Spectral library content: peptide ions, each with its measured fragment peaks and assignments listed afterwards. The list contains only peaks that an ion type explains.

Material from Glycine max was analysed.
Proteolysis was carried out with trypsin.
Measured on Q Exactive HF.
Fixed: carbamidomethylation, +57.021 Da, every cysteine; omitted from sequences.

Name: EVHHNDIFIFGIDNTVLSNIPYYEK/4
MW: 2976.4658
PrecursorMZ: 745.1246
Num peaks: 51
205.096 5 int(FG)
216.097 5 int(NT)
230.076 6 int(ND)
233.129 11 int(PY-28)
233.166 13 int(IF-28)
258.144 9 y2-18
261.123 17 int(PY)
261.157 7 int(IF)
276.155 6 y2
293.112 5 int(YE)
297.155 4 int(NTV-18)
313.114 12 int(DNT-18)
315.166 7 int(NTV)
318.181 5 int(IFG)
331.125 7 int(DNT)
357.651 12 b6-18^2+
366.178 5 b3
366.655 8 b6^2+
423.199 5 b7^2+
423.700 6 b7^2+ iso1
424.185 17 int(PYY)
433.208 11 int(FGID)
439.218 26 y3
496.731 15 b8^2+
503.236 5 b4
504.196 6 int(HHND)
602.283 12 y4
617.279 5 b5
655.321 7 b11^2+
681.319 7 y5-18
699.333 100 y5
714.291 8 b6-18
732.299 22 b6
812.417 14 y6
817.396 6 b14-18^2+
827.378 9 b7-18
845.389 38 b7
926.464 11 y7
964.469 6 a8
974.458 8 b8-18
975.445 7 b8-17
992.457 45 b8
1013.492 24 y8
1087.531 6 b9-18
1105.541 23 b9
1109.555 5 y9-17
1126.573 33 y9
1225.652 6 y10
1252.613 8 b10
1309.646 8 b11
1422.717 5 b12
P(correct): 99%

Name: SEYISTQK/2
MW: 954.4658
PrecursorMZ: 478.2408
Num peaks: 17
74.061 20 immonium T
84.045 39 immonium E-18
84.081 57 immonium K-17
86.097 56 immonium L/I
101.071 54 immonium Q
102.055 25 immonium E
129.102 100 y1-18
130.086 20 y1-17
136.076 66 immonium Y
147.113 47 y1
189.087 56 a2
217.082 22 b2
275.171 7 y2
376.221 10 y3
463.257 14 y4
576.335 9 y5
739.391 9 y6
P(correct): 99%